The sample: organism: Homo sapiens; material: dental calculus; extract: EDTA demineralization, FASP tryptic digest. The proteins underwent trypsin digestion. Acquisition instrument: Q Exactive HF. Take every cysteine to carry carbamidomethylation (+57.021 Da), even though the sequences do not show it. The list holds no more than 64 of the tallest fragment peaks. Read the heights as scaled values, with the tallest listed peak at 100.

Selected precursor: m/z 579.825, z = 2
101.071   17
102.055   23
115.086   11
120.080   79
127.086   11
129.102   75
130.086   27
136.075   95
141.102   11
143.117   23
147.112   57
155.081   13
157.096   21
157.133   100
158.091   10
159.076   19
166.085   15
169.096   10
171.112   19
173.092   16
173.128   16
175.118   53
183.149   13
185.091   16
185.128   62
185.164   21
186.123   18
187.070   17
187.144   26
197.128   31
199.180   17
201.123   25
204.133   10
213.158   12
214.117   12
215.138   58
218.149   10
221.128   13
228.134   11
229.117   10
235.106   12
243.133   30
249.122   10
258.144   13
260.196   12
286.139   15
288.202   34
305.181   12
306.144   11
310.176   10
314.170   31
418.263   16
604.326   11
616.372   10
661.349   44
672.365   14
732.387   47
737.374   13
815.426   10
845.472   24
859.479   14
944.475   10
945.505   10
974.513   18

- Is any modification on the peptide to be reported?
  Nope.

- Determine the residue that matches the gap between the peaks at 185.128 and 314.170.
  The interval measures 129.042 and matches glutamate (E), residue mass 129.043.

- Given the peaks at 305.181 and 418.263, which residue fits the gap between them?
  Taking the difference yields 113.082, in agreement with leucine or isoleucine (L/I), residue mass 113.084.

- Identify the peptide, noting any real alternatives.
  AIELAGGELGTK, 99%

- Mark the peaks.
  157.133,a2
129.102,y1-H2O
185.128,b2
147.112,y1
732.387,y8
661.349,y7
314.170,b3
130.086,y1-NH3
845.472,y9
102.055,Imm-E
974.513,y10
418.263,y4
305.181,y3
604.326,y6

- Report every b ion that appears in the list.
  b2 and b3.

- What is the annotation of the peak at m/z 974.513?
  What appears at m/z 974.513 is y10, namely the last 10 residues (ELAGGELGTK), charge 1+.

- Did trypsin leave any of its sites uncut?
  The peptide contains none.